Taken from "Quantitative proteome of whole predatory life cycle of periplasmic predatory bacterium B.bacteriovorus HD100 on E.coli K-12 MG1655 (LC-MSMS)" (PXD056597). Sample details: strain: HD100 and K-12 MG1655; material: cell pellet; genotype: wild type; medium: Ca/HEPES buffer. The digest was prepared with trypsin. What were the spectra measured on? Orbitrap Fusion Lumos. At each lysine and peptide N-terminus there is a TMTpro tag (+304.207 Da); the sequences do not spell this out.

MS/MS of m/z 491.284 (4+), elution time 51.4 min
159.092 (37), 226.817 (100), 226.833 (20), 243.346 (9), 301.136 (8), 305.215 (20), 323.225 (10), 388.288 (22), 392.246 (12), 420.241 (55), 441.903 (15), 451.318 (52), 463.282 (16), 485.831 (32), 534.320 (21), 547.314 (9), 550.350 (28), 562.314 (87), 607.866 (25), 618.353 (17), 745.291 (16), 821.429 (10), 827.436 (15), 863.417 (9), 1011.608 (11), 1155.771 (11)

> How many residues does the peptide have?
9 residues in total.

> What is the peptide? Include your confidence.
DAAWDESKK, probability 99%

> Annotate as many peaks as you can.
562.314 (b3) | 420.241 (b1) | 451.318 (y1) | 159.092 (imm. W) | 485.831 (y3++) | 550.350 (y4++) | 607.866 (y5++) | 534.320 (a3) | 305.215 (cleaved tag) | 463.282 (a2) | 392.246 (a1) | 863.417 (b5)

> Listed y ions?
y1, y3, y4 and y5.

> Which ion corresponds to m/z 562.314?
The m/z 562.314 peak is b3, meaning the first 3 residues (DAA), charge 1+.